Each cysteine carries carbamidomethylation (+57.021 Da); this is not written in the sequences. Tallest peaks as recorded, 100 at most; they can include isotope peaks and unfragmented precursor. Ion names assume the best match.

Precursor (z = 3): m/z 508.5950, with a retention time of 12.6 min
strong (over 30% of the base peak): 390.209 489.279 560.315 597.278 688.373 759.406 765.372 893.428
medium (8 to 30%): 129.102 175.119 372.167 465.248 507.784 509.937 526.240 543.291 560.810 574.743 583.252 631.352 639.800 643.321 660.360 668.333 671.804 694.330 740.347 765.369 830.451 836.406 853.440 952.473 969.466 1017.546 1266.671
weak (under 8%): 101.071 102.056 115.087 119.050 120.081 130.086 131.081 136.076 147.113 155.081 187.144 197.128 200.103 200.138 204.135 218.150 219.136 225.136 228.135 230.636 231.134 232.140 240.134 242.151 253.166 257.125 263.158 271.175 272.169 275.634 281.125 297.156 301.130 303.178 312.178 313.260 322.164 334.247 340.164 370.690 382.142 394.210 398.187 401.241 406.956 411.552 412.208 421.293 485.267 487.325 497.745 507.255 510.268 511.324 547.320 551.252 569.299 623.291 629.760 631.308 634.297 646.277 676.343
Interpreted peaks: b6 597.278; y8 688.373; y6 560.315; y5 489.279; b10 893.428; y4 390.209; y9 759.406; y10 830.451; y7 631.352; b7 694.330; b9 836.406; b3 372.167; y1 175.119; b8 765.369; internal PAGPAA 465.248; y6-NH3 543.291; b2 301.130; y3 303.178; internal PAGPA 394.210; internal APA 240.134; imm. Y 136.076; internal APAG 297.156; internal AAG 200.103; y2 232.140; internal GP 155.081; internal AAV 242.151
Candidates, best first:
1) YHAPAGPAAGAAVSAGR (99%)
Mods: none | Molecular formula: C66H102N22O20 | Calculated monoisotopic mass: 1522.7641 Da | Matched intensity: 58% | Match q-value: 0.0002 | From protein: Uncharacterized protein (CHLRE_04g221550v5, A0A2K3DUD0) | Position in protein: 763-779 | Taxon: Chlamydomonas reinhardtii | Measured neutral mass: 1522.763 Da

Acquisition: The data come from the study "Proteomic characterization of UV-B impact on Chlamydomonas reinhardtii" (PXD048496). The sample was sourced from Chlamydomonas reinhardtii. Experimental condition: material: cells, membrane-enriched pellet; treatment: UV-B; time: 16 h; medium: High Salt Medium. Proteins were cut into peptides with trypsin. The data come from Q Exactive HF.